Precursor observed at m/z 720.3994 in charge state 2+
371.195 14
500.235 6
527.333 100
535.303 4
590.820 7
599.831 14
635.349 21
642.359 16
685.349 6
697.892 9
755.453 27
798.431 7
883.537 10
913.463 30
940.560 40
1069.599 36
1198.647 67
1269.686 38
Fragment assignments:
| m/z | ion |
|---|---|
| 527.333 | y5 |
| 642.359 | y6 |
| 755.453 | y7 |
| 883.537 | y8 |
| 940.560 | y9 |
| 1069.599 | y10 |
| 535.303 | y10 2+ |
| 1198.647 | y11 |
| 599.831 | y11 2+ |
| 1269.686 | y12 |
| 635.349 | y12 2+ |
| 371.195 | b3 |
| 500.235 | b4 |
| 685.349 | b6 |
| 798.431 | b7 |
| 913.463 | b8 |
| 590.820 | y11-H2O 2+ |
Sequence: [+57.0215]-LAEEGKLDPVVGR (highly likely, 90%)
Formula: C62H106N18O21 | Mass error: +4.3 ppm | Bond coverage: 8 of 12 | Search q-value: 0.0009

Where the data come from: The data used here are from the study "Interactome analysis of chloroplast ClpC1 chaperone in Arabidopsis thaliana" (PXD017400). Sample source (organism): Arabidopsis thaliana. Sample details: material: rosette leaf, StrepTactin affinity eluate. The peptides come from proteins digested with trypsin. The measurements were made on Q Exactive.